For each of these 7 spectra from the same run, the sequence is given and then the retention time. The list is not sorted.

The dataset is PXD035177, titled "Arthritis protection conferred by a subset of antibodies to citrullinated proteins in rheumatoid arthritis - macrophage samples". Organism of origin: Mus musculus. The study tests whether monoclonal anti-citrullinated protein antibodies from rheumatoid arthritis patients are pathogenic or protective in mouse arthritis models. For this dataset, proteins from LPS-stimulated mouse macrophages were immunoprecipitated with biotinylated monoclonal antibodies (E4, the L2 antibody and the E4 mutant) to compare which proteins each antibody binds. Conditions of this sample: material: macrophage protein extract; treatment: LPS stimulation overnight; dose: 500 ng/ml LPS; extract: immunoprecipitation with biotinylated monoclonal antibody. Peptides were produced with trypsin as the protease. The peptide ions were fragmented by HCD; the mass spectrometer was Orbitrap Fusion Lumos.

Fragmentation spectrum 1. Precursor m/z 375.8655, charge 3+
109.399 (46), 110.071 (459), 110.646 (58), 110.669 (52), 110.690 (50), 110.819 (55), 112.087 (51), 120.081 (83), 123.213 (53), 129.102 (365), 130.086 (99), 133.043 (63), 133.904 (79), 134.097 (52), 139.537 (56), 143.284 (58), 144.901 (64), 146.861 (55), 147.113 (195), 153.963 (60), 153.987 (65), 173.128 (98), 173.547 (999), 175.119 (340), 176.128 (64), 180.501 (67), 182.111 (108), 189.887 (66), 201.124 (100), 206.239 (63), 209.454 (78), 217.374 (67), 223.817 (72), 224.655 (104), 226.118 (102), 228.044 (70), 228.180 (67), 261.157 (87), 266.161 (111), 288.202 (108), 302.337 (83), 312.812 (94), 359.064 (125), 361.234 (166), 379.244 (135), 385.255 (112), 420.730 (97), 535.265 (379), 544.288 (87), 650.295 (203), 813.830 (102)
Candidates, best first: {"HKLPDC[+57.0215]SLR": "99%"}
Peak assignments:
ion	m/z
immonium H	110.071
immonium R-NH3	112.087
immonium C(cam)	133.043
y(1)	175.119
b(2)	266.161
y(2)	288.202
b(3)-H2O	361.234
b(3)	379.244
y(4)	535.265
y(5)	650.295
Recorded at 17.8 min

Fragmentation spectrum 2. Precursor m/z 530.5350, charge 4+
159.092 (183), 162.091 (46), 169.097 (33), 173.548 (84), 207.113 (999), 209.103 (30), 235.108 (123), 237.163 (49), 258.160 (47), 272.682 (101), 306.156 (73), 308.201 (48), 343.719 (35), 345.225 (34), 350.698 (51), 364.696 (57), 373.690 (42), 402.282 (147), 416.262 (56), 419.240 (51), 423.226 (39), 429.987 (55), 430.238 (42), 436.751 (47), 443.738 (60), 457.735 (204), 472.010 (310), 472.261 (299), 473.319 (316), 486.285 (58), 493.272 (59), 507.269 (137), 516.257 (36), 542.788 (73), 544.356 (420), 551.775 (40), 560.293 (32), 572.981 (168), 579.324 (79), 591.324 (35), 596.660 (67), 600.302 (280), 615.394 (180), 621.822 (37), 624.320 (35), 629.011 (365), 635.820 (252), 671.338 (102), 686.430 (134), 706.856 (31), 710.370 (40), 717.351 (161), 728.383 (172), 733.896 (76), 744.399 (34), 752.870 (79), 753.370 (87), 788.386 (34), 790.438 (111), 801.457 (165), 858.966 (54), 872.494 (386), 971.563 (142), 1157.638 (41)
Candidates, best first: {"SFPAHLATHWVADAAAAVRK": "99%"}
Peak assignments:
ion	m/z
immonium W	159.092
int(PA)	169.097
a(2)	207.113
int(AH)	209.103
b(2)	235.108
y(4)^2	237.163
y(5)^2	272.682
int(PAH)	306.156
y(6)^2	308.201
y(7)^2	343.719
y(3)	402.282
int(PAHL)	419.240
y(9)^2	436.751
y(18)^4	472.010
y(18)^4 iso1	472.261
y(4)	473.319
y(10)^2	486.285
y(5)	544.356
y(16)^3	572.981
y(11)^2	579.324
int(PAHLAT)	591.324
y(17)^3	596.660
y(6)	615.394
b(11)^2	624.320
y(18)^3	629.011
y(7)	686.430
b(13)^2	717.351
y(14)^2	733.896
b(14)^2	752.870
b(14)^2 iso1	753.370
b(15)^2	788.386
y(15)^2	790.438
y(8)	801.457
y(16)^2	858.966
y(9)	872.494
y(10)	971.563
y(11)	1157.638
Recorded at 45.4 min

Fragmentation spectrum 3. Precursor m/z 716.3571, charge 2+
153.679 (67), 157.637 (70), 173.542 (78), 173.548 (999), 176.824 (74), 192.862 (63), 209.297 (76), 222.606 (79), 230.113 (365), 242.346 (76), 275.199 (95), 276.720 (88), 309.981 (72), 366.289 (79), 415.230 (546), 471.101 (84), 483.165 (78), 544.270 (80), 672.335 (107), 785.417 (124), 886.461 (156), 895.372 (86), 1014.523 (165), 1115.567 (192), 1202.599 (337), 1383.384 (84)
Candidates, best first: {"TQSTQTLQEPGNK": "99%"}
Peak assignments:
ion	m/z
b(2)	230.113
y(4)	415.230
y(5)	544.270
y(6)	672.335
y(7)	785.417
y(8)	886.461
y(9)	1014.523
y(10)	1115.567
y(11)	1202.599
Recorded at 19.9 min

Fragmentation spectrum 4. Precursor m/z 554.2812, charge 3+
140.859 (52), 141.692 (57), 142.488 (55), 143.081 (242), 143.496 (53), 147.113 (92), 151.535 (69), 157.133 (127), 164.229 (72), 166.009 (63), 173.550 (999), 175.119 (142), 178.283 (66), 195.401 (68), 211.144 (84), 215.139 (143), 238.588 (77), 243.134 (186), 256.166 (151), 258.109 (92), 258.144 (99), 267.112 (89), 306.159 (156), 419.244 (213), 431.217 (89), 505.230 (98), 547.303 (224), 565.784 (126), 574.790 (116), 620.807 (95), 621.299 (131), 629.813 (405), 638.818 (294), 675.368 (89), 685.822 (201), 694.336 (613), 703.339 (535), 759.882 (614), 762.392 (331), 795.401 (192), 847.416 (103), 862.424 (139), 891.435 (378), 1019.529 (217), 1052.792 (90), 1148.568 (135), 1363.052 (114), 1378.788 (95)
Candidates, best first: {"AALEQEKESQQLMR": "99%"}
Peak assignments:
ion	m/z
b(2)	143.081
y(1)	175.119
int(LE-CO)	215.139
int(LE)	243.134
b(3)	256.166
int(EQ)	258.109
int(EK)	258.144
y(2)	306.159
y(3)	419.244
y(4)	547.303
y(9)-H2O^2	565.784
y(9)^2	574.790
y(10)-H2O^2	629.813
y(10)^2	638.818
y(11)-H2O^2	694.336
y(11)^2	703.339
y(12)^2	759.882
y(6)	762.392
y(13)^2	795.401
y(7)	891.435
y(8)	1019.529
y(9)	1148.568
Recorded at 27.1 min

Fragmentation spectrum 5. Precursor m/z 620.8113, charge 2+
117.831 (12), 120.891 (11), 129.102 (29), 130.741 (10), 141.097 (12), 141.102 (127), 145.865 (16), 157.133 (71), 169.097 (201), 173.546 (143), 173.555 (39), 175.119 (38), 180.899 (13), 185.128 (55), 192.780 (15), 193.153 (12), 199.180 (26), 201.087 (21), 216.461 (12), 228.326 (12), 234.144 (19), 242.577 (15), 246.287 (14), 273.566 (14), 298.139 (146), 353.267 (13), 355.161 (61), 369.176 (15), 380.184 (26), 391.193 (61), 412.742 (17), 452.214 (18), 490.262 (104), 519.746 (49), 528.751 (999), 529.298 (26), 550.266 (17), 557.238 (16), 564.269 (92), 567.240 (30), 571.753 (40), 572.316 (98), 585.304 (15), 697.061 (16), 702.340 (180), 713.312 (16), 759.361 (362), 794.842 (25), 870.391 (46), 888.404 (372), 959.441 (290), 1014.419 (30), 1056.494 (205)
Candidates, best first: {"IAPAEGPDVSER": "99%"}
Peak assignments:
ion	m/z
int(AP-CO)	141.102
a(2)	157.133
int(AP)	169.097
y(1)	175.119
b(2)	185.128
int(AE)	201.087
int(PAE)	298.139
int(PAEG)	355.161
int(APAE)	369.176
y(7)^2	380.184
y(3)	391.193
int(PAEGP)	452.214
y(4)	490.262
y(10)-H2O^2	519.746
y(10)^2	528.751
y(11)^2	564.269
int(PAEGPD)	567.240
y(6)	702.340
y(7)	759.361
y(8)-H2O	870.391
y(8)	888.404
y(9)	959.441
y(10)	1056.494
Recorded at 27.0 min

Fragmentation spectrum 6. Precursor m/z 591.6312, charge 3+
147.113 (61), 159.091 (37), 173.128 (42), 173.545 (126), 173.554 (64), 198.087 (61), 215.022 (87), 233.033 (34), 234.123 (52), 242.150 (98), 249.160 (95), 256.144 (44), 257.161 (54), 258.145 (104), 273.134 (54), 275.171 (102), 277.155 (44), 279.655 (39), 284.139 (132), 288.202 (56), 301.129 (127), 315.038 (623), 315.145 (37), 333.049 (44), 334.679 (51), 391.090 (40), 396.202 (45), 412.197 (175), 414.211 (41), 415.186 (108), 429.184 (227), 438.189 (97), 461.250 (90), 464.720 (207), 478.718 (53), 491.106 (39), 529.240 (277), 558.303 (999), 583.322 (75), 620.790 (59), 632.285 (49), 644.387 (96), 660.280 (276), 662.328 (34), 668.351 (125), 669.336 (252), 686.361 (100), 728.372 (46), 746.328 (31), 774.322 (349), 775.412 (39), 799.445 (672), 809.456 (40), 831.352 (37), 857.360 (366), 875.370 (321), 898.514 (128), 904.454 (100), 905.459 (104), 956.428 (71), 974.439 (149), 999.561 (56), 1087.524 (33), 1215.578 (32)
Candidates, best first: {"HYLDMNTVLQPWQK": "99%"}
Peak assignments:
ion	m/z
y(1)	147.113
immonium W	159.091
int(LQ)	242.150
int(YL-CO)	249.160
int(PW-CO)	256.144
y(2)-H2O	257.161
y(2)-NH3	258.145
a(2)	273.134
y(2)	275.171
int(YL)	277.155
y(4)^2	279.655
int(PW)	284.139
b(2)	301.129
int(WQ)	315.145
b(3)-H2O	396.202
int(QPW)	412.197
b(3)	414.211
b(7)-H2O^2	429.184
b(7)^2	438.189
y(3)	461.250
b(8)-H2O^2	478.718
b(4)	529.240
y(4)	558.303
a(5)	632.285
b(5)	660.280
y(5)-NH3	669.336
y(5)	686.361
y(12)-NH3^2	728.372
a(6)	746.328
b(6)	774.322
y(6)	799.445
b(7)-H2O	857.360
b(7)	875.370
y(7)	898.514
b(8)-H2O	956.428
b(8)	974.439
y(8)	999.561
b(9)	1087.524
b(10)	1215.578
Recorded at 54.3 min

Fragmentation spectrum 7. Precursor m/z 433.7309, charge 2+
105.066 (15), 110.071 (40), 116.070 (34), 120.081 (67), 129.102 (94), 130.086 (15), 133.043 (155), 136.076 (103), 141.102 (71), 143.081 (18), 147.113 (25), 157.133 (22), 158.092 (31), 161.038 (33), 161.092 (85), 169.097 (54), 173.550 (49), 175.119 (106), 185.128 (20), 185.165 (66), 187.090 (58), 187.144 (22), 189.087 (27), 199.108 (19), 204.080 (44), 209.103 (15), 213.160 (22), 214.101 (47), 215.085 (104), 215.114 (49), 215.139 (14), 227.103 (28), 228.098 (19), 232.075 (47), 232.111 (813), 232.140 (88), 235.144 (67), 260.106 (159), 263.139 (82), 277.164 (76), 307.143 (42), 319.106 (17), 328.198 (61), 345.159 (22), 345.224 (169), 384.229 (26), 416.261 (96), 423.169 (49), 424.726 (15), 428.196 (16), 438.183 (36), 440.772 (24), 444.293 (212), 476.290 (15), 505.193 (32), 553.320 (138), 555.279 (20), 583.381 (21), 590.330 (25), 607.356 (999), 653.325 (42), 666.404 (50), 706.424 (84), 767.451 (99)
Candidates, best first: {"C[+57.0215]VYVIGR": "99%"}
Peak assignments:
ion	m/z
a(1)	133.043
immonium Y	136.076
y(1)-NH3	158.092
y(1)	175.119
int(VI-CO)	185.165
int(VI)	213.160
y(2)-NH3	215.114
a(2)	232.111
y(2)	232.140
int(VY-CO)	235.144
b(2)	260.106
int(VY)	263.139
y(3)-NH3	328.198
y(3)	345.224
b(3)	423.169
prec-H2O^2	424.726
y(4)	444.293
y(5)-NH3	590.330
y(5)	607.356
y(6)	706.424
Recorded at 32.8 min